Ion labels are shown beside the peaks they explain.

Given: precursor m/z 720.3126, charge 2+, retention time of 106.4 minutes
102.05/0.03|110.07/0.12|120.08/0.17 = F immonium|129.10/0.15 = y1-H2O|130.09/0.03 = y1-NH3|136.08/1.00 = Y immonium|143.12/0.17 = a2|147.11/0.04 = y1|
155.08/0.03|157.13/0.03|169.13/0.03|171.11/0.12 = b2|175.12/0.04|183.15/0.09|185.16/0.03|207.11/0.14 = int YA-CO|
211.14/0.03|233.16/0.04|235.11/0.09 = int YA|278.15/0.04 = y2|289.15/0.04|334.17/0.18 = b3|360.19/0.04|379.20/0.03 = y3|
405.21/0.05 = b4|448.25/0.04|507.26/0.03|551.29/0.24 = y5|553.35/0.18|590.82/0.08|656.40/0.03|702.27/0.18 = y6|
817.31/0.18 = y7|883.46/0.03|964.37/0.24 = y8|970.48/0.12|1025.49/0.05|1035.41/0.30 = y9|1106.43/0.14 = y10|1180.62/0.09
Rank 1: GLYAAFDC[Trioxidation]TATMK
Certainty: 90%
PTMs: trioxidation on C8
Theoretical neutral mass: 1438.6109 Da
Precursor mass error: -0.1 ppm
Share of listed intensity explained: 74%
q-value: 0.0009
Measured neutral mass: 1438.611 Da

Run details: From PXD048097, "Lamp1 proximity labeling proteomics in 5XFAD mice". Taxon: Mus musculus. Cleavage enzyme: trypsin. Measured on Q Exactive (HCD).